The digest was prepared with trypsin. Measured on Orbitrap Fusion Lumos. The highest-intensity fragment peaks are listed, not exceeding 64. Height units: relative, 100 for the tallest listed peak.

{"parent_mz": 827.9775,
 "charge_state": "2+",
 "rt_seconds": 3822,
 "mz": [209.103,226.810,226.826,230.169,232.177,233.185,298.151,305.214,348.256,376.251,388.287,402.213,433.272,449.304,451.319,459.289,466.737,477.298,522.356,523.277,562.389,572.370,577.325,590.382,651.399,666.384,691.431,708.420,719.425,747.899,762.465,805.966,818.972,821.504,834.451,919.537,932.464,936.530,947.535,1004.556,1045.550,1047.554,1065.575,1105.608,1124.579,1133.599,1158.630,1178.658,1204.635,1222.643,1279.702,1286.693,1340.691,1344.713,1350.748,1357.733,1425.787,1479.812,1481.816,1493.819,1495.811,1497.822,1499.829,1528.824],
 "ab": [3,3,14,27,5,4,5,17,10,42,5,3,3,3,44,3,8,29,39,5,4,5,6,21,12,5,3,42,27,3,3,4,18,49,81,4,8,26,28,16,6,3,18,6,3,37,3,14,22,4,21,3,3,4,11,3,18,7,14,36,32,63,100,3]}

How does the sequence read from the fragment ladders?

The precursor, m/z 827.9775 with charge state 2+, has neutral mass 1653.940 Da.

Reading the y ions from the C-terminus, with water plus a proton (19.018) as the start:
y1 451.319: +432.301 = K(+304.21)
y2 522.356: +71.037 = A
y3 651.399: +129.043 = tentatively E
y4 708.420: +57.021 = G
y5 821.504: +113.084 = L/I
y6 936.530: +115.026 = D
y7 1065.575: +129.045 = E
y8 1178.658: +113.083 = L/I
y9 1279.702: +101.044 = T
From: last y ion; to: whole peptide (MH+); difference: 375.25 = A with the terminal +304.21

b ions, from the N-terminus, starting at a proton (1.007):
b1 376.251: +375.244 = A with the terminal +304.21
b2 477.298: +101.047 = T
b3 590.382: +113.084 = L/I
b4 719.425: +129.043 = E
b5 834.451: +115.026 = D
b6 947.535: +113.084 = L/I
b7 1004.556: +57.021 = G
b8 1133.599: +129.043 = tentatively E
b9 1204.635: +71.036 = A
From the last b ion up to MH+ less water: 432.30 = K(+304.21)

Sequence with mass gaps: [TMTpro]-ATLEDLG{129.043}AK[TMTpro]. L = Leu or Ile.

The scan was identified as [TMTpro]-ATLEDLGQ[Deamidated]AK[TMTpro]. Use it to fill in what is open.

Gap 129.043 -> Q[Deamidated] (129.043)
Total: 1653.943 Da calculated, 1653.940 Da from the precursor.

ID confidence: 0.99
Labelled peaks: 305.214 intact tag | 348.256 a1 | 376.251 b1 | 449.304 a2 | 451.319 y1 | 459.289 b2-H2O | 477.298 b2 | 522.356 y2 | 562.389 a3 | 572.370 b3-H2O | 590.382 b3 | 651.399 y3 | 691.431 a4 | 708.420 y4 | 719.425 b4 | 818.972 parent-H2O++ | 821.504 y5 | 834.451 b5 | 919.537 a6 | 936.530 y6 | 947.535 b6 | 1004.556 b7 | 1047.554 y7-H2O | 1065.575 y7 | 1105.608 a8 | 1133.599 b8 | 1178.658 y8 | 1204.635 b9 | 1279.702 y9